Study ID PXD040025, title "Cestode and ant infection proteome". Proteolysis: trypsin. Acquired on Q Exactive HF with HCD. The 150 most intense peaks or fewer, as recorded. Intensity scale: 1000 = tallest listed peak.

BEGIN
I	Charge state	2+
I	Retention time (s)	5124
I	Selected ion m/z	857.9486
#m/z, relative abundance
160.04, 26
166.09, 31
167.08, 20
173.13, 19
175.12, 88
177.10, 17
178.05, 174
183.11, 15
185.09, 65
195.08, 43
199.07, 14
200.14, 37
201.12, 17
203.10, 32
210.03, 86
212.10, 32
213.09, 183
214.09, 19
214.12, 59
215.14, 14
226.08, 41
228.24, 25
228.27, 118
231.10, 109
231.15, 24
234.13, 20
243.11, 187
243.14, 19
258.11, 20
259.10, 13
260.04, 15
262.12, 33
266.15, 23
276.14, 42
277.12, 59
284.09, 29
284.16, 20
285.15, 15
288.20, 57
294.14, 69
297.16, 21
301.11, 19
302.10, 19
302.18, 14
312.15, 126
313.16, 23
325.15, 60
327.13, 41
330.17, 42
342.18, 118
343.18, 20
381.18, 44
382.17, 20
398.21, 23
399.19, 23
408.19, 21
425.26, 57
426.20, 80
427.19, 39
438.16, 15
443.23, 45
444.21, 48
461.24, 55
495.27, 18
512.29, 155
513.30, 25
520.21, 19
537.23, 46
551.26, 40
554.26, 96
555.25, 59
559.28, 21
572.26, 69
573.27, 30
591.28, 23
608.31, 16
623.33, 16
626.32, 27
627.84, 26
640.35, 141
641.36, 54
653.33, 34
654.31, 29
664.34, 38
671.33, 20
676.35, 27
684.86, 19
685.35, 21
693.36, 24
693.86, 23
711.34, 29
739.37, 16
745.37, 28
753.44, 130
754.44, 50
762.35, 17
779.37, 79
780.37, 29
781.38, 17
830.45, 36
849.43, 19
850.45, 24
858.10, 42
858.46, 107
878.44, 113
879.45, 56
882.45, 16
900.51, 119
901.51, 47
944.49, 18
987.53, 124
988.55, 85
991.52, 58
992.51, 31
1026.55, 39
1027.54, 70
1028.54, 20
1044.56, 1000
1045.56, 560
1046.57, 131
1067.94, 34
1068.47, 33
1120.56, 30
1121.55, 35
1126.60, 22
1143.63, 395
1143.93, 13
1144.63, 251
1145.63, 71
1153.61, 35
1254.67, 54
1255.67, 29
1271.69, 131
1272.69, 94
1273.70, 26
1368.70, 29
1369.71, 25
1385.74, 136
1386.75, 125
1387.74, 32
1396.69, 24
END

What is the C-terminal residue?
Arginine (R)

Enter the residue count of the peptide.
It has 15 residues.

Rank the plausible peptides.
ETVNQVGSFIQSHLR (99%)

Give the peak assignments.
int TV-CO	173.13
y1	175.12
int TV-H2O	183.11
int TV	201.12
a2	203.10
b2-H2O	213.09
int VN	214.12
b2	231.10
int NQ	243.11
int QVG	285.15
y2	288.20
a3	302.18
b3-H2O	312.15
b3-H2O 13C	313.16
b3	330.17
int VNQ	342.18
int VNQ 13C	343.18
y3	425.26
b4-H2O	426.20
b4-NH3	427.19
b4	444.21
y4-NH3	495.27
y4	512.29
y4 13C	513.30
b5-H2O	554.26
b5-NH3	555.25
b5	572.26
b5 13C	573.27
y5-NH3	623.33
y11-NH3^2	627.84
y5	640.35
y5 13C	641.36
b6-H2O	653.33
b6-NH3	654.31
b6	671.33
y12-NH3^2	684.86
y12^2	693.36
y12^2 13C	693.86
b7-NH3	711.34
y6	753.44
y6 13C	754.44
p-NH3^2	849.43
y7	900.51
y8	987.53
y9-H2O	1026.55
y9-NH3	1027.54
y9-NH3 13C	1028.54
y9	1044.56
y9 13C	1045.56
y9 13C2	1046.57
y10-NH3	1126.60
y10	1143.63
y10 13C	1144.63
y10 13C2	1145.63
y11-NH3	1254.67
y11-NH3 13C	1255.67
y11	1271.69
y11 13C	1272.69
y11 13C2	1273.70
y12-NH3	1368.70
y12-NH3 13C	1369.71
y12	1385.74
y12 13C	1386.75
y12 13C2	1387.74

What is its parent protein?
Apolipophorins (LOC112453878, A0A6J1PMU0, Temnothorax curvispinosus), residues 559 to 573 (other genes whose proteins hold it: 1).

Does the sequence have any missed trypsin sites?
The peptide contains none.